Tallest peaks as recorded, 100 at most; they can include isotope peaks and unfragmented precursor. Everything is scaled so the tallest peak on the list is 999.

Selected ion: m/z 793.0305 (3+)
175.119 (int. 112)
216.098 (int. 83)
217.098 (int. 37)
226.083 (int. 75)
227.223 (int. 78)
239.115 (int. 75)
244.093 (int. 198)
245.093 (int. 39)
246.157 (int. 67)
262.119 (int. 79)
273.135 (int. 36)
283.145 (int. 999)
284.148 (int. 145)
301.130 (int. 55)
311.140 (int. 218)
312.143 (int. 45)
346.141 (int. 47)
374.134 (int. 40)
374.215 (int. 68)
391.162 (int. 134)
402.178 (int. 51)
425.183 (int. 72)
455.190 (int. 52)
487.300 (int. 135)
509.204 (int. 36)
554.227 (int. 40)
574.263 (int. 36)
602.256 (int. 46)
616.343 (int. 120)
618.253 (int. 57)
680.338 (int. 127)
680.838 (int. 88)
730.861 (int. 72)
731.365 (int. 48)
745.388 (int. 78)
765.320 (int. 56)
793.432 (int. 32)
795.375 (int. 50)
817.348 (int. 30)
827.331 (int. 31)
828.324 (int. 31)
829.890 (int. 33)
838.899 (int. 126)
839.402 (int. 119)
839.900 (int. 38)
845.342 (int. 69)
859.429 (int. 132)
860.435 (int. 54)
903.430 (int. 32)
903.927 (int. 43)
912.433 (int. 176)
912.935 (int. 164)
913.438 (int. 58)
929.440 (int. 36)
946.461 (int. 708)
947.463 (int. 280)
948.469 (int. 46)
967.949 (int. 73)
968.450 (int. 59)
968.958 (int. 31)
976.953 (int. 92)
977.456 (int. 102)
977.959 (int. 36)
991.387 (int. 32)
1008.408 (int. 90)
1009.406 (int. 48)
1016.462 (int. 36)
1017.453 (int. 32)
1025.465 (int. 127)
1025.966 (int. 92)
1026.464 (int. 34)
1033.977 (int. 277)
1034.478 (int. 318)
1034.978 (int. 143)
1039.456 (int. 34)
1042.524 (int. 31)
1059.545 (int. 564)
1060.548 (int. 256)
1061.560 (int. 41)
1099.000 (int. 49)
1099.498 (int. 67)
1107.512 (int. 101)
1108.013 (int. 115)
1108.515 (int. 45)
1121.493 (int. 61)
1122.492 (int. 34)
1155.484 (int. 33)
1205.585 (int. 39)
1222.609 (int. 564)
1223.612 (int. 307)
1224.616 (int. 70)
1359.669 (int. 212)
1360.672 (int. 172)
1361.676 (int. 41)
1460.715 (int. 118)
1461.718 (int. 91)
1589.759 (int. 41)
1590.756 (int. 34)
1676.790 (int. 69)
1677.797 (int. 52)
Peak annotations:
175.119	y1
246.157	y2
374.215	y3
487.300	y4
616.343	y5
745.388	y6
859.429	y7
946.461	y8
1059.545	y9
1222.609	y10
1359.669	y11
680.338	y11++
1460.715	y12
730.861	y12++
1589.759	y13
1676.790	y14
838.899	y14++
912.433	y15++
976.953	y16++
1033.977	y17++
1107.512	y18++
311.140	b2
425.183	b3
554.227	b4
1155.484	b9
929.440	y8-NH3
1042.524	y9-NH3
1205.585	y10-NH3
829.890	y14-H2O++
903.430	y15-H2O++
903.927	y15-NH3++
967.949	y16-H2O++
1025.465	y17-NH3++
1099.000	y18-NH3++
283.145	a2
216.098	internal NE-CO
226.083	internal NE-H2O
239.115	internal TH
244.093	internal NE
262.119	internal FN
273.135	internal HY-CO
301.130	internal HY
391.162	internal FNE
402.178	internal THY
455.190	internal SETH
284.148	a2 isotope
312.143	b2 isotope
680.838	y11++ isotope
731.365	y12++ isotope
839.402	y14++ isotope
839.900	y14++ 2nd isotope
860.435	y7 isotope
912.935	y15++ isotope
913.438	y15++ 2nd isotope
947.463	y8 isotope
948.469	y8 2nd isotope
968.450	y16-H2O++ isotope
968.958	y16-H2O++ 2nd isotope
977.456	y16++ isotope
977.959	y16++ 2nd isotope
1025.966	y17-NH3++ isotope
1026.464	y17-NH3++ 2nd isotope
1034.478	y17++ isotope
1034.978	y17++ 2nd isotope
1060.548	y9 isotope
1061.560	y9 2nd isotope
1099.498	y18-NH3++ isotope
1108.013	y18++ isotope
1108.515	y18++ 2nd isotope
1223.612	y10 isotope
1224.616	y10 2nd isotope
1360.672	y11 isotope
1361.676	y11 2nd isotope
1461.718	y12 isotope
1590.756	y13 isotope
1677.797	y14 isotope
Candidate sequences:
- YFNEFSETHYISNEELQAR [99%]
Modified residues: none
Chemical formula: C106H149N27O36
Calculated mass: 2376.0659 Da
Intensity explained: 90%
Backbone bonds with an ion: 18 of 18
Protein: F-box only protein 21 (fbxo21, A0A8N7T7V0)
Protein positions: 578-596
Order not fixed by the main ion series: none

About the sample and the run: Taxon: Danio rerio. The digesting enzyme was trypsin. Fragmentation: HCD.